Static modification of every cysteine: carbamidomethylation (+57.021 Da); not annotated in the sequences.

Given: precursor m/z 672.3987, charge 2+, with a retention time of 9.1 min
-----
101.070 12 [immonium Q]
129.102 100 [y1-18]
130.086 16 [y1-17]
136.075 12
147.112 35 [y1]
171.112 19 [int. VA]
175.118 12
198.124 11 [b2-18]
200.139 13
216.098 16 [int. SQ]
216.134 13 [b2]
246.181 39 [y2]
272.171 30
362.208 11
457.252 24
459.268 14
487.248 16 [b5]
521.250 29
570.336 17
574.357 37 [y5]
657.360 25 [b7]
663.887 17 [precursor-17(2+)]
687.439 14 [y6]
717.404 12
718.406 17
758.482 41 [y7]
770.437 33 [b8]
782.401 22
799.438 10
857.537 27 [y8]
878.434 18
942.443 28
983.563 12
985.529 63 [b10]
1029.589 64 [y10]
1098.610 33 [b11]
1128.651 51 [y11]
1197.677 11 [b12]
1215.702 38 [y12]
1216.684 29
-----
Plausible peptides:
1) KSVGDVALSQIVK, 0.99
Molecular formula: C59H106N16O19
Calculated monoisotopic mass: 1342.7820 Da
Precursor mass error: +0.6 ppm
Explained intensity: 70%
Bond coverage: 10 of 12
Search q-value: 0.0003
Measured neutral mass: 1342.783 Da

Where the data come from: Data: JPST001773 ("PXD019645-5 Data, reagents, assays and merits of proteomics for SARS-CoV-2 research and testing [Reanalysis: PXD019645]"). The protein sample was treated with trypsin for digestion. The mass spectrometer used for acquisition was Orbitrap Fusion Lumos.